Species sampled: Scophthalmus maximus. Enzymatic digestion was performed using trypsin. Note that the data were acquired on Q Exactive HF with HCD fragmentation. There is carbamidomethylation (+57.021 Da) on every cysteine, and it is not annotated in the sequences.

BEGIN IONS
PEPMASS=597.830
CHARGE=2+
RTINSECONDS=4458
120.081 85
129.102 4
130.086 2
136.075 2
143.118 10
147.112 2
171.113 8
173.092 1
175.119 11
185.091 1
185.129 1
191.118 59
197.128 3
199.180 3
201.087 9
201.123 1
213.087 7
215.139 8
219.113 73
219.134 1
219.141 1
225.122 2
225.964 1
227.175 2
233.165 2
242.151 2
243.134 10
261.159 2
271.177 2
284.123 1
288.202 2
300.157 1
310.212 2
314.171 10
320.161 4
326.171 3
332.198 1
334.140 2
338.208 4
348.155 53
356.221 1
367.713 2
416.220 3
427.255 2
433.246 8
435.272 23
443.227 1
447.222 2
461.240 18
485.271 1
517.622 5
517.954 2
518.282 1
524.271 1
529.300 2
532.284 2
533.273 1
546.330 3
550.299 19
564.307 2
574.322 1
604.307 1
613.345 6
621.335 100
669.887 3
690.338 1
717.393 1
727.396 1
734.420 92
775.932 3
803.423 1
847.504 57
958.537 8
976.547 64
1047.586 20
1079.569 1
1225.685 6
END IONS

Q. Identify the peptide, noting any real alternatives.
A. FAELIADFIR 99%

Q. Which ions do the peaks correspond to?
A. 621.335 y5, 734.420 y6, 120.081 immonium F, 219.113 b2, 976.547 y8, 191.118 a2, 847.504 y7, 348.155 b3, 435.272 y3, 1047.586 y9, 550.299 y4, 461.240 b4, 175.119 y1, 314.171 internal AEL, 243.134 internal EL, 201.087 internal AE, 433.246 a4, 958.537 y8-18, 215.139 internal EL-28, 338.208 internal ELI-18, 320.161 a3, 199.180 internal LI-28, 546.330 a5, 367.713 y6^2, 233.165 internal FI-28, 227.175 internal LI, 334.140 internal ADF, 427.255 internal AELI, 288.202 y2, 532.284 y4-18, 447.222 internal IADF, 225.122 internal EL-18, 271.177 y2-17, 261.159 internal FI, 173.092 internal AE-28, 574.322 b5, 533.273 y4-17, 604.307 y5-17, 185.129 internal IA, 356.221 internal ELI, 300.157 internal IAD, 443.227 b4-18, 717.393 y6-17

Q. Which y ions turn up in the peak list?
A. y1, y2, y3, y4, y5, y6, y7, y8 and y9.

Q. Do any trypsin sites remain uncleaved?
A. None.

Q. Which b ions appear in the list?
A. b2, b3, b4 and b5.

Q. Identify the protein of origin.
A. Sorting nexin-1 (F2P81_006475, A0A6A4T374), residues 676 to 685; it is shared, with other genes numbering 2.